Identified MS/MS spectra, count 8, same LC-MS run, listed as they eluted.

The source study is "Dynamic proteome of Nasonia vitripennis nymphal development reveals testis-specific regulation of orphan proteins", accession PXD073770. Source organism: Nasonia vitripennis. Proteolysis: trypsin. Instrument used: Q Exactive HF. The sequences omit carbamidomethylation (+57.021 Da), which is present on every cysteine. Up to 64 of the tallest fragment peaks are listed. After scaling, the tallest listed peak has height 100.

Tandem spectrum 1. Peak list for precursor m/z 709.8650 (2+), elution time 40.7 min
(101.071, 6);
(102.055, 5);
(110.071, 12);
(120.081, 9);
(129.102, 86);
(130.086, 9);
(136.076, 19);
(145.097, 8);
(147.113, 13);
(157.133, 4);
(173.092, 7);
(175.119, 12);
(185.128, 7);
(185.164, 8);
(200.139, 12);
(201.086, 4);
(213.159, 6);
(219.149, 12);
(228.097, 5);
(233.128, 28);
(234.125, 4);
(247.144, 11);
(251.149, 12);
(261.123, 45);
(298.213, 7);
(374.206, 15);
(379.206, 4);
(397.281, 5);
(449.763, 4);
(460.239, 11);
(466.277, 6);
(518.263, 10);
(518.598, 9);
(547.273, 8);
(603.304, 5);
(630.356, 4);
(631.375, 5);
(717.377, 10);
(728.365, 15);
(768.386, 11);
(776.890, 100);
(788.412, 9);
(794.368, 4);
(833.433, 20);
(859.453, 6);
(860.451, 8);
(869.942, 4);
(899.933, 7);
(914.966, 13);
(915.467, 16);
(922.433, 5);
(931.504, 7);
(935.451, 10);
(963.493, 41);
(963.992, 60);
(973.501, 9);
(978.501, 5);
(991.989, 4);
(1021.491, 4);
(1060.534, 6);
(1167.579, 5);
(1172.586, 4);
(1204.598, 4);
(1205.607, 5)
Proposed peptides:
- VFAQNAAGLSPESK [90%]
Share of listed intensity explained: 26%
Bonds covered: 8 of 13
Measured neutral mass: 1417.715 Da
Stretches of unproven order: V1-F2, A3-Q4, G8-L9, P11-S13
Ions assigned:
| m/z | ion |
|---|---|
| 101.071 | imm Q |
| 102.055 | imm E |
| 120.081 | imm F |
| 129.102 | y1-H2O |
| 130.086 | y1-NH3 |
| 147.113 | y1 |
| 219.149 | a2 |
| 247.144 | b2 |
| 460.239 | y4 |
| 547.273 | y5 |
| 717.377 | y7 |
| 788.412 | y8 |
| 859.453 | y9 |
| 973.501 | y10 |
| 1167.579 | b12-H2O |
| 1172.586 | y12 |

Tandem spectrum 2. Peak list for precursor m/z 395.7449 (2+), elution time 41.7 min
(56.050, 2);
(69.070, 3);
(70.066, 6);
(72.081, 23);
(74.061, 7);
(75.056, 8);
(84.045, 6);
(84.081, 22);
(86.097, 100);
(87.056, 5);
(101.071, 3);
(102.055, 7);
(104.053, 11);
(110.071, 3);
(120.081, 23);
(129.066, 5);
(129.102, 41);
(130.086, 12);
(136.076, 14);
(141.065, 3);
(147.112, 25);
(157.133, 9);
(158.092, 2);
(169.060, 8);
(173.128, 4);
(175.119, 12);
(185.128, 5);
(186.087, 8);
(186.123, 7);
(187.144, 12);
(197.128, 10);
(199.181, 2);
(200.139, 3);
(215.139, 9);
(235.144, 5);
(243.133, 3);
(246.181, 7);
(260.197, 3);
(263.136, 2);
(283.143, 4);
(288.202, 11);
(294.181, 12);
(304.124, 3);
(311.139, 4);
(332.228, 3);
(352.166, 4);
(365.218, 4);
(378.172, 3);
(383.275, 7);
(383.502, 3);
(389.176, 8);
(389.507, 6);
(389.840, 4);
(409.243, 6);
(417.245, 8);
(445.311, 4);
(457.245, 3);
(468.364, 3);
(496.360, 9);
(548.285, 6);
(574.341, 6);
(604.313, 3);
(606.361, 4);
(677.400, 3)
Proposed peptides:
- IAGAIAFK [98%]
Share of listed intensity explained: 46%
Bonds covered: 5 of 7
Protein: Exportin-2 (100123062, A0A7M7G7W3)
Measured neutral mass: 789.475 Da
Stretches of unproven order: G3-I5
Ions assigned:
| m/z | ion |
|---|---|
| 84.081 | imm K-NH3 |
| 86.097 | imm L/I |
| 120.081 | imm F |
| 129.102 | y1-H2O |
| 130.086 | y1-NH3 |
| 147.112 | y1 |
| 157.133 | a2 |
| 185.128 | b2 |
| 294.181 | y2 |
| 365.218 | y3 |
| 606.361 | y6 |
| 677.400 | y7 |

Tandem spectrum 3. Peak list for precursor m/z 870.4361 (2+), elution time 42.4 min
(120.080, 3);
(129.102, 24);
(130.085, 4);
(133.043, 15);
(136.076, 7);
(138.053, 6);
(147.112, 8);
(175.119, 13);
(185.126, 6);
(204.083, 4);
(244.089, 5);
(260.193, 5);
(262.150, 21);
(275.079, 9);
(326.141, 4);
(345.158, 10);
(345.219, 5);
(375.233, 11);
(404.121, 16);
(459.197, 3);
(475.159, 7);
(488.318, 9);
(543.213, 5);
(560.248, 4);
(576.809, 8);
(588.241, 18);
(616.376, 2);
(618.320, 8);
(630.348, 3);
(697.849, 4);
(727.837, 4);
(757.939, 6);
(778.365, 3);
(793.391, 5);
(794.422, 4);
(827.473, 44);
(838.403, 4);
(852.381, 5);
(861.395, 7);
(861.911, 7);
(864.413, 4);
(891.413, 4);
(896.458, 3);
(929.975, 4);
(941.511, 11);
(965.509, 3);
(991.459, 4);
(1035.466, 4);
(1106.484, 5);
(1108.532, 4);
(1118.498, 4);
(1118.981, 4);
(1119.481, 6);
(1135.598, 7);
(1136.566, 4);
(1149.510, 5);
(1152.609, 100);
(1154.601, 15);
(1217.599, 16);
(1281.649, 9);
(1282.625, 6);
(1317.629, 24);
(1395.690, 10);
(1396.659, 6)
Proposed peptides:
- LACNEPNNPNQLISR [90%]
Share of listed intensity explained: 56%
Bonds covered: 11 of 14
Protein: Malonyl-CoA decarboxylase (100120093, A0A7M7ITW5)
Measured neutral mass: 1738.858 Da
Stretches of unproven order: L1-A2, P6-N7, P9-N10
Ions assigned:
| m/z | ion |
|---|---|
| 133.043 | imm C(cam) |
| 175.119 | y1 |
| 185.126 | b2 |
| 262.150 | y2 |
| 275.079 | int. CN |
| 345.158 | b3 |
| 375.233 | y3 |
| 404.121 | int. CNE |
| 459.197 | b4 |
| 475.159 | int. ACNE |
| 488.318 | y4 |
| 560.248 | a5 |
| 576.809 | y10 2+ |
| 588.241 | b5 |
| 616.376 | y5 |
| 778.365 | y13 2+ |
| 827.473 | y7 |
| 861.911 | prec-NH3 2+ |
| 941.511 | y8 |
| 1152.609 | y10 |
| 1281.649 | y11 |
| 1395.690 | y12 |

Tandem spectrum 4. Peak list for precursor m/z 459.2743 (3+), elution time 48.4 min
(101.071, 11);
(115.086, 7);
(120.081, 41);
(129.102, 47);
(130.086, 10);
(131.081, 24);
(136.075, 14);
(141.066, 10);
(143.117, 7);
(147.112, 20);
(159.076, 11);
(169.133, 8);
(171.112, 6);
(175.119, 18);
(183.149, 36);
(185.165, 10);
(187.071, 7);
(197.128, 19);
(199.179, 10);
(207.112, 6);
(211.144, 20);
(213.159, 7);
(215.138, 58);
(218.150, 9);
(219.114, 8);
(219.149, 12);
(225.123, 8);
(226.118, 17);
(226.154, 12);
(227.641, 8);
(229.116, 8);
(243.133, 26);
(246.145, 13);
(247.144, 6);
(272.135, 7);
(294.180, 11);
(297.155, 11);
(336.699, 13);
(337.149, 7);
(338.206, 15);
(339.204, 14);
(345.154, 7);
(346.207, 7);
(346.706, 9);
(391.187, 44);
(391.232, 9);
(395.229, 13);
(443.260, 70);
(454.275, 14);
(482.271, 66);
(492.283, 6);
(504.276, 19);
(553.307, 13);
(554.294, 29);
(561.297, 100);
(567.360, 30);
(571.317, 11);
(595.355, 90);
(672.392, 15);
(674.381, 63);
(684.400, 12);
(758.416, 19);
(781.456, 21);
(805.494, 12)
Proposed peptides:
- DRPLLPLQPQAK [99%]
Share of listed intensity explained: 39%
Bonds covered: 9 of 11
Protein: Clustered mitochondria protein homolog (A0A7M7GCA3)
Measured neutral mass: 1374.801 Da
Stretches of unproven order: D1-R2, P3-L4
Ions assigned:
| m/z | ion |
|---|---|
| 101.071 | imm Q |
| 129.102 | y1-H2O |
| 130.086 | y1-NH3 |
| 147.112 | y1 |
| 218.150 | y2 |
| 272.135 | b2 |
| 297.155 | int. PQA |
| 339.204 | int. PLQ |
| 346.207 | y3 |
| 346.706 | b6 2+ |
| 391.232 | y7 2+ |
| 443.260 | y4 |
| 454.275 | a4 |
| 482.271 | b4 |
| 554.294 | y5-NH3 |
| 567.360 | a5 |
| 571.317 | y5 |
| 595.355 | b5 |
| 684.400 | y6 |
| 781.456 | y7 |
| 805.494 | b7 |

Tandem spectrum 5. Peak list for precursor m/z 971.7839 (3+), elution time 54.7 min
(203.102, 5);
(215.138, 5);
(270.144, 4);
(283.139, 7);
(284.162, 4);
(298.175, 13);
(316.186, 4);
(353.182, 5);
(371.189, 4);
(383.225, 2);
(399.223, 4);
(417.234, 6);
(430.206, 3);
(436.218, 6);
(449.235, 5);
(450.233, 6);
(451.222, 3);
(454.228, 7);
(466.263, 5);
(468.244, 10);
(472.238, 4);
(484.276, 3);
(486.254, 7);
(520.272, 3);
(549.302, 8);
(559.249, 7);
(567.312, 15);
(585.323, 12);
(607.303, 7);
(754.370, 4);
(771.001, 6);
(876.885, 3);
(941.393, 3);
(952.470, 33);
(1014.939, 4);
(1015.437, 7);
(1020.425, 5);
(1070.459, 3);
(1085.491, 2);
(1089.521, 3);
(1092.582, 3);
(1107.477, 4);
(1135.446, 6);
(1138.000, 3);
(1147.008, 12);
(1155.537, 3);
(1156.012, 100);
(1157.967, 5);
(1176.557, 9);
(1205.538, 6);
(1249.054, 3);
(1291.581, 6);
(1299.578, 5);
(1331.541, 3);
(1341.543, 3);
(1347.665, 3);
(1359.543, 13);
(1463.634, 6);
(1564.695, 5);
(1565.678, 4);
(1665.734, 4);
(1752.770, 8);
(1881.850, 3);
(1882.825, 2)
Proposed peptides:
- TTITSVPGQFESTTGDDSHPTFSASQSK [99%]
Share of listed intensity explained: 67%
Bonds covered: 19 of 27
Measured neutral mass: 2912.330 Da
Stretches of unproven order: G8-Q9, F10-E11, G15-D16, P20-T21, S25-K28
Ions assigned:
| m/z | ion |
|---|---|
| 203.102 | b2 |
| 215.138 | int. TI |
| 283.139 | int. PGQ |
| 298.175 | b3-H2O |
| 316.186 | b3 |
| 399.223 | b4-H2O |
| 417.234 | b4 |
| 430.206 | int. PGQF |
| 449.235 | y4 |
| 486.254 | b5-H2O |
| 520.272 | y5 |
| 559.249 | int. PGQFE |
| 585.323 | b6-H2O |
| 607.303 | y6 |
| 754.370 | y7 |
| 876.885 | y17 2+ |
| 952.470 | y9 |
| 1014.939 | y19 2+ |
| 1015.437 | y19 2+ isotope |
| 1070.459 | y20-NH3 2+ |
| 1089.521 | y10 |
| 1107.477 | y21 2+ |
| 1147.008 | y22-H2O 2+ |
| 1156.012 | y22 2+ |
| 1176.557 | y11 |
| 1205.538 | y23 2+ |
| 1249.054 | y24 2+ |
| 1291.581 | y12 |
| 1299.578 | y25 2+ |
| 1463.634 | y14 |
| 1564.695 | y15 |
| 1665.734 | y16 |
| 1752.770 | y17 |

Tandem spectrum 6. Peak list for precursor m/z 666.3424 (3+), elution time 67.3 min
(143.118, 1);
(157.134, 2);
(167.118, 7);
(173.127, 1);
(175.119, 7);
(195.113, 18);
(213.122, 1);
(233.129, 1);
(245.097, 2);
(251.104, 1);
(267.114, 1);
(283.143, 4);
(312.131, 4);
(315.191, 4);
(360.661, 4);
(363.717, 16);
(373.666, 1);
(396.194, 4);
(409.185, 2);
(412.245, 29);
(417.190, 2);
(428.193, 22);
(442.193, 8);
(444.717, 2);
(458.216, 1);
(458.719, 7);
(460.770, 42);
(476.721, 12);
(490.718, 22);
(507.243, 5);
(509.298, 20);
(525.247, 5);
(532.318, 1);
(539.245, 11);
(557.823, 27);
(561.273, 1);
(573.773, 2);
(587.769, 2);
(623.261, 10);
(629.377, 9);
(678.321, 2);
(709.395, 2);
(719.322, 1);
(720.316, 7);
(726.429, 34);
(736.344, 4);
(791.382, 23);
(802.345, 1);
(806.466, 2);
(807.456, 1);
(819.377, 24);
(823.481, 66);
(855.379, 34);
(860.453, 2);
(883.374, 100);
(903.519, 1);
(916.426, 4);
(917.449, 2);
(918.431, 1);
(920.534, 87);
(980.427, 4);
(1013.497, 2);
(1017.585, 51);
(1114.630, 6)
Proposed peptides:
- M[Oxidation]FGRDPYPPPPPPPFLR [99%]
Share of listed intensity explained: 85%
Bonds covered: 10 of 16
Measured neutral mass: 1996.005 Da
Stretches of unproven order: M1-D5, P14-L16
Ions assigned:
| m/z | ion |
|---|---|
| 167.118 | int. PP-CO |
| 175.119 | y1 |
| 195.113 | int. PP |
| 267.114 | a2 |
| 312.131 | b5 2+ |
| 315.191 | y5 2+ |
| 360.661 | b6 2+ |
| 363.717 | y6 2+ |
| 412.245 | y7 2+ |
| 442.193 | b7 2+ |
| 460.770 | y8 2+ |
| 490.718 | b8 2+ |
| 509.298 | y9 2+ |
| 532.318 | y4 |
| 539.245 | b9 2+ |
| 557.823 | y10 2+ |
| 587.769 | b10 2+ |
| 623.261 | b5 |
| 629.377 | y5 |
| 709.395 | y6-NH3 |
| 720.316 | b6 |
| 726.429 | y6 |
| 806.466 | y7-NH3 |
| 819.377 | b7-CH4SO |
| 823.481 | y7 |
| 855.379 | a7 |
| 883.374 | b7 |
| 903.519 | y8-NH3 |
| 916.426 | b8-CH4SO |
| 920.534 | y8 |
| 980.427 | b8 |
| 1017.585 | y9 |
| 1114.630 | y10 |

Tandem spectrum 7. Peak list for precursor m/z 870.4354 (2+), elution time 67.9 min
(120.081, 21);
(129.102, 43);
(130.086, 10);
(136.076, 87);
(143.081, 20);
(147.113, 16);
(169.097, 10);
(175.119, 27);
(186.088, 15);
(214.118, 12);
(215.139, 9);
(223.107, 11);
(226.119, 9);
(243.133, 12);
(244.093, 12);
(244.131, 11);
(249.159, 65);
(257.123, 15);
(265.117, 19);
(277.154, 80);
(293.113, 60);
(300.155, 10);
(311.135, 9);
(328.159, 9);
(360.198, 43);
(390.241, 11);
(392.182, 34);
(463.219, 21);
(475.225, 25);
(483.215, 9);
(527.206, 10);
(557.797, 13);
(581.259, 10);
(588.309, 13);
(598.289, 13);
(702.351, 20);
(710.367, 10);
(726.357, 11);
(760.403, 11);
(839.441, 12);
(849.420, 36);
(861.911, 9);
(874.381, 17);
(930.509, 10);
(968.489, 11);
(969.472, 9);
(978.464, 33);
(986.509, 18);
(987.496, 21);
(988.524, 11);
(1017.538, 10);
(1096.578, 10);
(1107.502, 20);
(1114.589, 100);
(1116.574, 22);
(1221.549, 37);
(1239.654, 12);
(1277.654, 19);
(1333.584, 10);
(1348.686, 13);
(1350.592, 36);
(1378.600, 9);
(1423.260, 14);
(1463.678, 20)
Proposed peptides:
- YEVAYPSGISHFLEK [99%]
Share of listed intensity explained: 37%
Bonds covered: 8 of 14
Protein: Mitochondrial-processing peptidase subunit alpha (100120518, A0A7M6W5R0)
Measured neutral mass: 1738.856 Da
Stretches of unproven order: Y1-E2, G8-I9, S10-E14
Ions assigned:
| m/z | ion |
|---|---|
| 120.081 | imm F |
| 129.102 | y1-H2O |
| 130.086 | y1-NH3 |
| 136.076 | imm Y |
| 147.113 | y1 |
| 265.117 | a2 |
| 293.113 | b2 |
| 300.155 | int. EVA |
| 392.182 | b3 |
| 463.219 | b4 |
| 557.797 | y10 2+ |
| 760.403 | y6 |
| 930.509 | y8 |
| 1017.538 | y9 |
| 1096.578 | y10-H2O |
| 1114.589 | y10 |
| 1277.654 | y11 |
| 1348.686 | y12 |
Likely also present: LYIENEEFNIDGQR, charge 2, m/z 870.41; its peaks: y1 175.119, b2 277.154, y3 360.198, b3 390.241, y4 475.225, y5 588.309, y6 702.351, y7 849.420, y8 978.464, y9 1107.502, y10 1221.549, y11 1350.592, y12 1463.678

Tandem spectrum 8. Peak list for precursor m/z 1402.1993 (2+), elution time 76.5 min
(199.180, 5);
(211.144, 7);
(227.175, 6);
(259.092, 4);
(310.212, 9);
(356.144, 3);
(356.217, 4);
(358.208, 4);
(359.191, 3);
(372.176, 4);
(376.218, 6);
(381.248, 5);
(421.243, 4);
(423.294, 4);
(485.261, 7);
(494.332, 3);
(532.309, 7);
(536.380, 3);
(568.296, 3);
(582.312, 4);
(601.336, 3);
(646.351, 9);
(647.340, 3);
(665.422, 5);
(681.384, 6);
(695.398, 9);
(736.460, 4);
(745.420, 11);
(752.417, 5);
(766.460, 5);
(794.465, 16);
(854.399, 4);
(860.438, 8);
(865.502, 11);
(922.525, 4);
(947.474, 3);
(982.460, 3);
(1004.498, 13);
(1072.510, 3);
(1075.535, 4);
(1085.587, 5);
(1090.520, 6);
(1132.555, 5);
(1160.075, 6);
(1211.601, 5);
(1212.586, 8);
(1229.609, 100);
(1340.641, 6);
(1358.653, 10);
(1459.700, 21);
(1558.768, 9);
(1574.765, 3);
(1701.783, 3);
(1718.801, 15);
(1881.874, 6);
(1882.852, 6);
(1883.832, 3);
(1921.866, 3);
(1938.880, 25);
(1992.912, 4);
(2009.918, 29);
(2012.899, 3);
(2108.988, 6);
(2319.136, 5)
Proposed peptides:
- LLEEPLVAGYCVTEPGAGSDVNGVQTK [99%]
Share of listed intensity explained: 85%
Bonds covered: 22 of 26
Protein: Medium-chain specific acyl-CoA dehydrogenase, mitochondrial (100114108, A0A7M7QWU1)
Measured neutral mass: 2802.384 Da
Stretches of unproven order: G23-V24, Q25-K27
Ions assigned:
| m/z | ion |
|---|---|
| 199.180 | a2 |
| 211.144 | int. PL |
| 227.175 | b2 |
| 259.092 | int. EE |
| 310.212 | int. PLV |
| 356.144 | int. EEP |
| 356.217 | b3 |
| 358.208 | y3-H2O |
| 359.191 | y3-NH3 |
| 372.176 | int. LEE |
| 376.218 | y3 |
| 381.248 | int. PLVA |
| 485.261 | b4 |
| 532.309 | y5 |
| 582.312 | b5 |
| 601.336 | int. PLVAGY |
| 646.351 | y6 |
| 695.398 | b6 |
| 745.420 | y7 |
| 794.465 | b7 |
| 860.438 | y8 |
| 865.502 | b8 |
| 922.525 | b9 |
| 947.474 | y9 |
| 1004.498 | y10 |
| 1075.535 | y11 |
| 1085.587 | b10 |
| 1132.555 | y12 |
| 1160.075 | y23 2+ |
| 1211.601 | y13-H2O |
| 1212.586 | y13-NH3 |
| 1229.609 | y13 |
| 1340.641 | y14-H2O |
| 1358.653 | y14 |
| 1459.700 | y15 |
| 1558.768 | y16 |
| 1574.765 | b14 |
| 1701.783 | y17-NH3 |
| 1718.801 | y17 |
| 1881.874 | y18 |
| 1921.866 | y19-NH3 |
| 1938.880 | y19 |
| 2009.918 | y20 |
| 2108.988 | y21 |
| 2319.136 | y23 |